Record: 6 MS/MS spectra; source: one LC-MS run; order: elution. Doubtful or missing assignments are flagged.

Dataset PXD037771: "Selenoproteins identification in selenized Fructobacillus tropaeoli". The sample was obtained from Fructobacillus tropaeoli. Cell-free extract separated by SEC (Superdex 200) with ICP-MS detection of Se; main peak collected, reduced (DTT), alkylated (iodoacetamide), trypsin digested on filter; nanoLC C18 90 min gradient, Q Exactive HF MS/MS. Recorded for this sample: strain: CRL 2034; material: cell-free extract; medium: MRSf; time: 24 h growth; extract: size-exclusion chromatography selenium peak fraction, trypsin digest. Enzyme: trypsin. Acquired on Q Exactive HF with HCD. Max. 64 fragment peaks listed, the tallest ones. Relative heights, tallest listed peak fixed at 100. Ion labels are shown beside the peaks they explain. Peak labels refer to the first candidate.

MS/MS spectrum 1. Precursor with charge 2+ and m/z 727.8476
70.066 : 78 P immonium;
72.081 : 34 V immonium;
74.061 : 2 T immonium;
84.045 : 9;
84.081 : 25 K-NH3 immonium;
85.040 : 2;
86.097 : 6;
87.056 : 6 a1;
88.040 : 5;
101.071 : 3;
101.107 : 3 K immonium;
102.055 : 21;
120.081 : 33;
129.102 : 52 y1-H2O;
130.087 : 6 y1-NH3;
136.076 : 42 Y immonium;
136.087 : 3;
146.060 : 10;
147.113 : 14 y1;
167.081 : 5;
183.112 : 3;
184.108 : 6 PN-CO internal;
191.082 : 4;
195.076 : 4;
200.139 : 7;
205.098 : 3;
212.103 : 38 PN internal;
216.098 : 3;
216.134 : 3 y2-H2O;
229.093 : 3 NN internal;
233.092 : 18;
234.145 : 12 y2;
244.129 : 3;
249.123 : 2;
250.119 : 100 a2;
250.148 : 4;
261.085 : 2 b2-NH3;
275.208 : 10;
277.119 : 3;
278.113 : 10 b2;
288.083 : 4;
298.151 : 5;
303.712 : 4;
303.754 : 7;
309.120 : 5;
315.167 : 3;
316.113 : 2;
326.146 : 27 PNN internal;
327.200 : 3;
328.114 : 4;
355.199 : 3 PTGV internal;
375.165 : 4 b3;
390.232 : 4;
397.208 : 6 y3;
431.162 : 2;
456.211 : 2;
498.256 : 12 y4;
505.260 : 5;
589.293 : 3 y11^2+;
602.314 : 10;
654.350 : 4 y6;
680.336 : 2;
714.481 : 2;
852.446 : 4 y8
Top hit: NYPNNPTGVTYSK (prob. 90%)
PTMs: none; Chemical formula: C64H95N17O22; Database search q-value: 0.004; Measured neutral mass: 1453.681 Da

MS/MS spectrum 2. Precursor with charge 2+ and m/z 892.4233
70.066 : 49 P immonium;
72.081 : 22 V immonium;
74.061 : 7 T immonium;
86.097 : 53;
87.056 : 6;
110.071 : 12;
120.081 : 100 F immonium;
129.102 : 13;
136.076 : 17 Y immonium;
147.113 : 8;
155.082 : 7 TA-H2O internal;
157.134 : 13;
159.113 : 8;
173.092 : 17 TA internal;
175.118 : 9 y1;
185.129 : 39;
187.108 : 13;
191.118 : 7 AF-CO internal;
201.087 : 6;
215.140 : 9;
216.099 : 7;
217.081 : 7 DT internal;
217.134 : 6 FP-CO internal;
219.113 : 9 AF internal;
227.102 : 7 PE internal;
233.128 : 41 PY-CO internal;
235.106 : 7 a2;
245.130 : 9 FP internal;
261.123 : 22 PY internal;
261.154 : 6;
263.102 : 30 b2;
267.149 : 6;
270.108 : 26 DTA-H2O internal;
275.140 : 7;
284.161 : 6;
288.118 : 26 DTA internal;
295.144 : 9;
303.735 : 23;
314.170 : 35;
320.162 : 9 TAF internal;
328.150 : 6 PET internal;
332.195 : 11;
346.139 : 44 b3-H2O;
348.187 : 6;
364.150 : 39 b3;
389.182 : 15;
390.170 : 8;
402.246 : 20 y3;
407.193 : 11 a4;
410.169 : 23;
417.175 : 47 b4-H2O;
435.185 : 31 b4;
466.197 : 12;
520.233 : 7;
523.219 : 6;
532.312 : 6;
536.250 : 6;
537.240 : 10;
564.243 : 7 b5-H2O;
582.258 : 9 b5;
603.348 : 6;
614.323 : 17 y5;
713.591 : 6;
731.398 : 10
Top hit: FDTAFPYPETPDQVR isolated at M+1 (prob. 99%)
PTMs: none; Chemical formula: C82H115N19O26; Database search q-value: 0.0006; Organism: Fructobacillus tropaeoli; Measured neutral mass: 1782.832 Da (M+1 peak)

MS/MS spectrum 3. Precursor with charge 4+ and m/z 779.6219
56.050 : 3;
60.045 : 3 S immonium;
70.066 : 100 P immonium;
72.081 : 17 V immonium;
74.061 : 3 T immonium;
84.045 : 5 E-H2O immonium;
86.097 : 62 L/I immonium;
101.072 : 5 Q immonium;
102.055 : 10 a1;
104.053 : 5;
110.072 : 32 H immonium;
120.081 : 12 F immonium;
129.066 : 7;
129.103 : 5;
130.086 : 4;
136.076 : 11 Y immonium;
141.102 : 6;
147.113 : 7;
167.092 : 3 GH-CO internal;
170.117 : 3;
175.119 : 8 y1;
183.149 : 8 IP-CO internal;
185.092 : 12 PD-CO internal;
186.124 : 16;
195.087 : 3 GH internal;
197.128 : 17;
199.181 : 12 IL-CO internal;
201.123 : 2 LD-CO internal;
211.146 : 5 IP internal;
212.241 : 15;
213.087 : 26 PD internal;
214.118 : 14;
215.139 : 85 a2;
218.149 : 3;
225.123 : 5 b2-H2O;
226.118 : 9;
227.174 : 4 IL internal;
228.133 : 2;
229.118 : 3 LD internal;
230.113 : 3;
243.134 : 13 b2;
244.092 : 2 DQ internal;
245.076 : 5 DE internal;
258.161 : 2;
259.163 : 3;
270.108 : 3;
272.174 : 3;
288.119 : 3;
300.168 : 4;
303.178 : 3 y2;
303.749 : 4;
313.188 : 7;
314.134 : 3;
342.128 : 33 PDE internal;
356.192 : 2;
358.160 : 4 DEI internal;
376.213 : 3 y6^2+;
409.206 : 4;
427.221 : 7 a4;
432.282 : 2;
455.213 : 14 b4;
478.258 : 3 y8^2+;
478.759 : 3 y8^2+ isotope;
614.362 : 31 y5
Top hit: EIPDEILDQYHDGGFQSVN(deam)FGHPTIQR isolated at M+2 (prob. 35%) / EIPDEILDQ(deam)YHDGGFQSVNFGHPTIQR isolated at M+2 (prob. 15%) / EIPDEILDQYHDGGFQ(deam)SVNFGHPTIQR isolated at M+2 (prob. 15%) / other (prob. 35%)
Measured neutral mass: 3114.458 Da (M+2 peak)

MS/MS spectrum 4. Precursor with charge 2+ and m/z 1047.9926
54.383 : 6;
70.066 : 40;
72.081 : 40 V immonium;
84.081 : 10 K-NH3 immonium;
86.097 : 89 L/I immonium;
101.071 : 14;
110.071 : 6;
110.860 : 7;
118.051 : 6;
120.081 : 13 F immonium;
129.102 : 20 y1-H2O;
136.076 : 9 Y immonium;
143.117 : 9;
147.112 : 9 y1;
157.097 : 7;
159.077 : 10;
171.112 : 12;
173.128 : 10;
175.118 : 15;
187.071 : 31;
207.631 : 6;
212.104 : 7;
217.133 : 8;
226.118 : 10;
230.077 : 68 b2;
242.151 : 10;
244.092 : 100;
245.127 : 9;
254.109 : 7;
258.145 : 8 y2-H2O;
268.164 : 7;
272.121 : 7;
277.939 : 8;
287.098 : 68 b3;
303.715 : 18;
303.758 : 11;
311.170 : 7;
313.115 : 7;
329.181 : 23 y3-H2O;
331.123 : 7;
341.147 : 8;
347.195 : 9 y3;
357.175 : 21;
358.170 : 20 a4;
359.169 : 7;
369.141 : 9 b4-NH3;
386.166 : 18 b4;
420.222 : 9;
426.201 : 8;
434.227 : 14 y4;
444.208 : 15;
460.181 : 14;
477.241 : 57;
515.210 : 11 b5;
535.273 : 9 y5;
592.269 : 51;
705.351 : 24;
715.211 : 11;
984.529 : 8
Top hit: NDGVEYVLEATGFYTSAEK isolated at M+2 (prob. 90%)
PTMs: none; Chemical formula: C93H137N21O34; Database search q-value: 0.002; Organism: Fructobacillus tropaeoli; Measured neutral mass: 2093.971 Da (M+2 peak)

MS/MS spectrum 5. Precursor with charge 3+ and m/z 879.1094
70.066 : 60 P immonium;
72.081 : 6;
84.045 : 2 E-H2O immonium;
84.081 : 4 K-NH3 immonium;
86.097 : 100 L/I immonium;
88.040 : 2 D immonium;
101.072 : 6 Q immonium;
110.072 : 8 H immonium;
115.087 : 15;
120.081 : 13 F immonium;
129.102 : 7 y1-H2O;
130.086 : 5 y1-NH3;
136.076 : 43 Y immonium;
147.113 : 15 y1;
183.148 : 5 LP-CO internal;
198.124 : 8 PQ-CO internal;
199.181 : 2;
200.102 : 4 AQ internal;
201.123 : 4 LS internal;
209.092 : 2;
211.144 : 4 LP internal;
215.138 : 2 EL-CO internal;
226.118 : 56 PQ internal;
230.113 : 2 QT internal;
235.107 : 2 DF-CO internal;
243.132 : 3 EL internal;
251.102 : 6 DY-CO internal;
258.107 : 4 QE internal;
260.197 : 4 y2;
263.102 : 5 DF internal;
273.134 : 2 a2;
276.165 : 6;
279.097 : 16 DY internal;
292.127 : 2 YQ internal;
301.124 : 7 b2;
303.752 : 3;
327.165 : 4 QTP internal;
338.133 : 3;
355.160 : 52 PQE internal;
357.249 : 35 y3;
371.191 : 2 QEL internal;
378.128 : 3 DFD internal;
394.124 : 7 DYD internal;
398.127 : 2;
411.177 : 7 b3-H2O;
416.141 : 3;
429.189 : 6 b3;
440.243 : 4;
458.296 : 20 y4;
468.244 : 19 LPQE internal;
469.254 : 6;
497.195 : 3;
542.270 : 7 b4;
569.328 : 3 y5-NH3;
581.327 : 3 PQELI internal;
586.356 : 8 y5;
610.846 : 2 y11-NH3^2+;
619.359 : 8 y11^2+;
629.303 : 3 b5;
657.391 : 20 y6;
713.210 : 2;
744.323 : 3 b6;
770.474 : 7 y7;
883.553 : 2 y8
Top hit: HYQLSDFDYDLPQELIAQTPLK isolated at M+1 (prob. 99%)
PTMs: none; Chemical formula: C121H180N28O38; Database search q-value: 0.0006; Organism: Fructobacillus tropaeoli; Measured neutral mass: 2634.306 Da (M+1 peak)

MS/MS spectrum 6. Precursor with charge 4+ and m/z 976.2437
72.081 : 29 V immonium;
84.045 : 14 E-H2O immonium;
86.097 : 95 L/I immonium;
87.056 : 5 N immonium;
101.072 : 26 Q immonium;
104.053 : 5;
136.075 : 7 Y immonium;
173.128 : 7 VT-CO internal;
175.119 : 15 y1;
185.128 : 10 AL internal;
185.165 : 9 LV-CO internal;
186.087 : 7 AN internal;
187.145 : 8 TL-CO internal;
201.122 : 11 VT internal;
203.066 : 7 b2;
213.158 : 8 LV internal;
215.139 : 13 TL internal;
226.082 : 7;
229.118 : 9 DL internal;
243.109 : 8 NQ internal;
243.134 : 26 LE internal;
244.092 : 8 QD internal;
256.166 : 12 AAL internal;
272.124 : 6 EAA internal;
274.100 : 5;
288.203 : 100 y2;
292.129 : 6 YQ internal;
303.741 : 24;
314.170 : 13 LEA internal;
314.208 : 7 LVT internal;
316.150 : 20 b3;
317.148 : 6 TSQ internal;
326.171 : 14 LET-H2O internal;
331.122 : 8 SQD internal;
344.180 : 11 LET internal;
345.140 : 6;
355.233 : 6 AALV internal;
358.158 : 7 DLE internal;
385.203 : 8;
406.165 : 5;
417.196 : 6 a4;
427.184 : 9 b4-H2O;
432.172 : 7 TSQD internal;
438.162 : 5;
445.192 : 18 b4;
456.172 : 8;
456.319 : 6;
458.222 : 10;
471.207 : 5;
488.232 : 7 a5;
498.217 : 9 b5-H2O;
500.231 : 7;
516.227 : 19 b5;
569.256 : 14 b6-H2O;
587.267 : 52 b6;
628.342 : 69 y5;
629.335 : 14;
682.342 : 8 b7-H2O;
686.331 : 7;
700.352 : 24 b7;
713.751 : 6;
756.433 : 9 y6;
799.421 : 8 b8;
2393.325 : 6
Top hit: SDLEAALVTSQDENQLETLVANYQNADVIKPQDLR isolated at M+1 (prob. 85%) / other (prob. 15%)
PTMs: none; Chemical formula: C166H270N46O62; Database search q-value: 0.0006; Measured neutral mass: 3900.946 Da (M+1 peak)